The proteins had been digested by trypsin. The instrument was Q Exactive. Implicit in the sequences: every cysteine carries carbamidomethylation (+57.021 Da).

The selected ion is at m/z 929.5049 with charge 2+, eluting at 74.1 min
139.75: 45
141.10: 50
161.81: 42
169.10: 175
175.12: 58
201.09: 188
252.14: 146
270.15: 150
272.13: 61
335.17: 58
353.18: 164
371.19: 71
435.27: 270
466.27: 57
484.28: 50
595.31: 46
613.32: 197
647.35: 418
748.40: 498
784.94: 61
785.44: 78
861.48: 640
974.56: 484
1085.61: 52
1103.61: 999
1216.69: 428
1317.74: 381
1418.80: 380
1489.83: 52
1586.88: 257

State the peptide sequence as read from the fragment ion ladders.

The precursor at m/z 929.5049, charge 2+, has a neutral mass of 1856.995 Da.

Series: y; read from: C-terminus; start: water plus a proton (19.018):
y1 175.12: +156.10 = R
y3 435.27: +260.15 = possibly F + L/I
y5 647.35: +212.08 = possibly D + P
y6 748.40: +101.05 = T
y7 861.48: +113.08 = L/I
y8 974.56: +113.08 = L/I
y9 1103.61: +129.05 = E
y10 1216.69: +113.08 = L/I
y11 1317.74: +101.05 = T
y12 1418.80: +101.06 = T
y13 1489.83: +71.03 = A
y14 1586.88: +97.05 = P
Remainder from the last y ion to MH+: 271.12 = possibly D + R

b series, reading in from the N-terminus, initial value a proton (1.007):
b2 201.09: +200.08 = possibly A + E
b3 272.13: +71.04 = A

Result: <200.08>APATTLELLT<212.08><260.15>R, incomplete where a mass is shown. L stands for leucine or isoleucine, which have the same mass.

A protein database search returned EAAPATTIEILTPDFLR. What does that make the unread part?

EA accounts for the 200.08 gap (calc. 200.080).
PD accounts for the 212.08 gap (calc. 212.080).
FL accounts for the 260.15 gap (calc. 260.152).
Whole peptide: calculated 1856.988 Da, measured 1856.995.

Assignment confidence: confident
Peak annotations: 141.10 int. AP-CO, 169.10 int. AP, 175.12 y1, 201.09 b2, 252.14 int. PAT-H2O, 270.15 int. PAT, 272.13 b3, 371.19 int. PATT, 435.27 y3, 484.28 int. PATTI, 613.32 int. PATTIE, 647.35 y5, 748.40 y6, 784.94 y14-H2O²⁺, 785.44 y14-NH3²⁺, 861.48 y7, 974.56 y8, 1085.61 y9-H2O, 1103.61 y9, 1216.69 y10, 1317.74 y11, 1418.80 y12, 1489.83 y13, 1586.88 y14